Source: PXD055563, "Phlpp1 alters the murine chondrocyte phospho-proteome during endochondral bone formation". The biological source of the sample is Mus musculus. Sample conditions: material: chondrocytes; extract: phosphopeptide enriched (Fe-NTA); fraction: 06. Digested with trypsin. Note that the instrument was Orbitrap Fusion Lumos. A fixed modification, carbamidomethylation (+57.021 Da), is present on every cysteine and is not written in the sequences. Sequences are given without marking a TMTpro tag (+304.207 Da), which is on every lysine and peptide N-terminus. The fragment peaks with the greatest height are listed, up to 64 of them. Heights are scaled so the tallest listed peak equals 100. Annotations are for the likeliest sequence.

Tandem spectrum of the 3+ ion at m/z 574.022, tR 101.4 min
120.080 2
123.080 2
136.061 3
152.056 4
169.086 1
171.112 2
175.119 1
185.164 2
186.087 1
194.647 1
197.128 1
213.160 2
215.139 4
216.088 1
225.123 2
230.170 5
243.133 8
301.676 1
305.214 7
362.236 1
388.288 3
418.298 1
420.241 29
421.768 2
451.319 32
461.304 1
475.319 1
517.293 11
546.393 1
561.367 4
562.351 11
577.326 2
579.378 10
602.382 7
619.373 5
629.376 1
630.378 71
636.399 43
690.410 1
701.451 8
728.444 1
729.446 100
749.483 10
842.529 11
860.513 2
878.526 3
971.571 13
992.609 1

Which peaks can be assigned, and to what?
[(451.319, "y1"), (579.378, "y2"), (636.399, "y3"), (749.483, "y4"), (878.526, "y5"), (602.382, "y8++"), (420.241, "b1"), (517.293, "b2"), (630.378, "b3"), (729.446, "b4"), (842.529, "b5"), (971.571, "b6"), (561.367, "y2-H2O"), (562.351, "y2-NH3"), (619.373, "y3-NH3"), (860.513, "y5-H2O"), (701.451, "a4"), (171.112, "internal LG"), (185.164, "internal LV-CO"), (186.087, "internal GQ"), (213.160, "internal LV"), (215.139, "internal IE-CO"), (225.123, "internal IE-H2O"), (243.133, "internal IE"), (305.214, "intact tag")]

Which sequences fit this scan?
DPLVIELGQK (very high)

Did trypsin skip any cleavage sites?
No site was missed.

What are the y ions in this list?
y1, y2, y3, y4, y5 and y8.